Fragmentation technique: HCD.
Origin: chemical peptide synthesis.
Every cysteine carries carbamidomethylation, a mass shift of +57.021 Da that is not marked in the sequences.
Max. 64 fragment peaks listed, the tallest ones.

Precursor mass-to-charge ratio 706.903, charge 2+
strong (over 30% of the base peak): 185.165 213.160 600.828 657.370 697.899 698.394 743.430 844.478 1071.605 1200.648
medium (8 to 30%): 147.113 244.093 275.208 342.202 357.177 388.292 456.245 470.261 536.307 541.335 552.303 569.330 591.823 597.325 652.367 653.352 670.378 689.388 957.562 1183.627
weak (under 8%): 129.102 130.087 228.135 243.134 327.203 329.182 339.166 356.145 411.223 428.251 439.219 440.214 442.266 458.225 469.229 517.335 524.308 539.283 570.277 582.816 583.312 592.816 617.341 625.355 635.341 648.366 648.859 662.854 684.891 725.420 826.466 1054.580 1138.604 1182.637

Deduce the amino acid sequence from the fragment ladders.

Converting the precursor at m/z 706.903 (2+) to neutral mass gives 1411.791 Da.

y series, C-terminal residue first, counted from water plus a proton (19.018):
y1 147.113: +128.095 = K
y2 275.208: +128.095 = K
y3 388.292: +113.084 = L/I
y4 517.335: +129.043 = E
y6 743.430: +226.095 = a mass that would fit E + P
y7 844.478: +101.048 = T
y8 957.562: +113.084 = L/I
y9 1071.605: +114.043 = N
y10 1200.648: +129.043 = E
Between the last y ion and the whole peptide (MH+): 212.15 = a mass that would fit L/I + V

b series, N-terminal residue first, counted from a proton (1.007):
b2 213.160: +212.153 = a mass that would fit L/I + V
b3 342.202: +129.042 = E
b4 456.245: +114.043 = N
b5 569.330: +113.085 = L/I
b6 670.378: +101.048 = T
b? 1138.604: +468.226 = a gap, not read here
From the last b ion to the whole peptide (MH+ - H2O): 256.18 = a gap consistent with K + K

Combined: <212.153>ENLT<226.095>ELKK. These steps give only the mass of each gap. L is written for L/I.

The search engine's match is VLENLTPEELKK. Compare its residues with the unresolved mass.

VL weighs 212.152, for the gap of 212.153.
PE weighs 226.095, for the gap of 226.095.
The whole peptide comes to 1411.792 Da, against 1411.791 measured.

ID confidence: very high, 99%
Assignments: y1-H2O 129.102; y1-NH3 130.087; y1 147.113; a2 185.165; b2 213.160; int NL 228.135; int LE 243.134; int EN 244.093; y2 275.208; int NLT 329.182; int LEN-H2O 339.166; b3 342.202; int PEE 356.145; int LEN 357.177; y3 388.292; a4 428.251; b4-NH3 439.219; b4 456.245; int ENLT 458.225; int PEEL 469.229; int LENL 470.261; y4 517.335; y9++ 536.307; a5 541.335; b5-NH3 552.303; b5 569.330; y10-H2O++ 591.823; int PEELK 597.325; y10++ 600.828; y11-H2O++ 648.366; y11-NH3++ 648.859; b6-H2O 652.367; b6-NH3 653.352; y11++ 657.370; b6 670.378; prec-H2O++ 697.899; prec-NH3++ 698.394; y6-H2O 725.420; y6 743.430; y7-H2O 826.466; y7 844.478; y8 957.562; y9-NH3 1054.580; y9 1071.605; b10 1138.604; y10-H2O 1182.637; y10-NH3 1183.627; y10 1200.648